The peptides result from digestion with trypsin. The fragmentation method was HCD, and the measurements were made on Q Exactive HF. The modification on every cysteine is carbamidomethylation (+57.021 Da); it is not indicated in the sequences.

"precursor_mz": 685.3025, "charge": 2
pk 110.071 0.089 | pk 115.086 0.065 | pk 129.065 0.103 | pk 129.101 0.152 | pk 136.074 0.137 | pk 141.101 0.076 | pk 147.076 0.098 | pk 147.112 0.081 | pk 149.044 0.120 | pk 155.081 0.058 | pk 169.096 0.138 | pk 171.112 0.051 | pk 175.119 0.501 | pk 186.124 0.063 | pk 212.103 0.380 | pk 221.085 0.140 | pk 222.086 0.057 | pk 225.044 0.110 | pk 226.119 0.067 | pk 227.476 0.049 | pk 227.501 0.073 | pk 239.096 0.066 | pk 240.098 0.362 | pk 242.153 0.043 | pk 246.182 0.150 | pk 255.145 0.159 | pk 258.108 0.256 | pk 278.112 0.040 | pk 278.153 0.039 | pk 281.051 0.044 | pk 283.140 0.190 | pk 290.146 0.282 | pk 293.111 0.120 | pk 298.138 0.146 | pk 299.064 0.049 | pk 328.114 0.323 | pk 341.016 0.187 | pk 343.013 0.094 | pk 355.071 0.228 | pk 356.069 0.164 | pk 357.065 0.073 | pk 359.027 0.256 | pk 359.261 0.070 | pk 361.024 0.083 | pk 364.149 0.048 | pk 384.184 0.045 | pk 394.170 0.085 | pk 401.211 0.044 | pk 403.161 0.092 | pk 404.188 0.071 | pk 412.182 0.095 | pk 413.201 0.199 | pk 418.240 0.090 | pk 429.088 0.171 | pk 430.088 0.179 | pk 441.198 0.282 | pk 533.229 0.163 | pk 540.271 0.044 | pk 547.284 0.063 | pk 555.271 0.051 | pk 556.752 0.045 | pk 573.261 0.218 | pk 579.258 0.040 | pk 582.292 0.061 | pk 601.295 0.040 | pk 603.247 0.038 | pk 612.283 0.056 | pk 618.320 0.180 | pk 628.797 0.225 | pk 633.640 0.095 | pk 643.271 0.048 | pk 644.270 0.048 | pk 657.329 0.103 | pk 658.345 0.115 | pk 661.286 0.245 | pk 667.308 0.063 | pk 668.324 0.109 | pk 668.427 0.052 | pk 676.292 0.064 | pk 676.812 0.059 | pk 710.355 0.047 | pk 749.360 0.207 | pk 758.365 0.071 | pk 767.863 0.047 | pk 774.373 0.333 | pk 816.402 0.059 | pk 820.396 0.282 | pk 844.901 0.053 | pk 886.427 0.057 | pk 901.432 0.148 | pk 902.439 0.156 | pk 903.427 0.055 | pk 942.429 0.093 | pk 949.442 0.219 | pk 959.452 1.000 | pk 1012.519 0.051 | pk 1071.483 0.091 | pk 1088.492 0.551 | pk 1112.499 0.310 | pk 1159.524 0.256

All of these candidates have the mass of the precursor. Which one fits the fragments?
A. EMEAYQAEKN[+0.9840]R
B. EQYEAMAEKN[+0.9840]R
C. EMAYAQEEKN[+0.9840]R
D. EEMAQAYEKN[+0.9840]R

Answer: B
The number of matched b and y ions is 6 for A, 11 for B, 5 for C and 5 for D.

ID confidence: 99%
Ions assigned: 175.12: y1 | 240.10: b2-H2O | 1112.50: y9 | 290.15: y2 | 820.40: y7 | 258.11: b2 | 949.44: y8 | 749.36: y6 | 618.32: y5 | 136.07: Imm-Y | 403.16: b3-H2O | 418.24: y3 | 547.28: y4 | 364.15: int(YEA) | 556.75: y9^2 | 401.21: y3-NH3 | 601.30: y5-NH3